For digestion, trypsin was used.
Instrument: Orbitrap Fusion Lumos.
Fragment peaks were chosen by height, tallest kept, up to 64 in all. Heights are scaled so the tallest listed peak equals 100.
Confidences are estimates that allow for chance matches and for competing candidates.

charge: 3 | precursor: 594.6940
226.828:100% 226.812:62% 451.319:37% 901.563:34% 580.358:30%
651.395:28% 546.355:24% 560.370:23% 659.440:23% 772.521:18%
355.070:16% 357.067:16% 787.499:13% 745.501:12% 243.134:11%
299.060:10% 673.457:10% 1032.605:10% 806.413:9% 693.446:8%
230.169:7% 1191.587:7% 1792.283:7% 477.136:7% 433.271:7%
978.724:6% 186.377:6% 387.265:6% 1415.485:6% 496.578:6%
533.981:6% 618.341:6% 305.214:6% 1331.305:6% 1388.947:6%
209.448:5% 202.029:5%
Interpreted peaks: 451.319: y(1); 580.358: y(2); 651.395: y(3); 433.271: b(1); 546.355: b(2); 659.440: b(3); 772.521: b(4); 901.563: b(5); 1032.605: b(6); 305.214: intact tag
Putative peptide: [TMTpro]-QIILEMVAEK[TMTpro] (confidence 0.99)
Elemental formula: C68[13C]14H142N14[15N]4O22S; Precursor mass error: -0.9 ppm; Matched intensity: 36%; Bond coverage: 9 of 9; Observed mass: 1781.060 Da
Another precursor seems to contribute: [TMTpro]-ALAINLVDPAAAGTVIEK[TMTpro], 4+, precursor 594.36. Ions: 560.370: b(3); 673.457: b(4); 693.446: y(3); 787.499: b(5)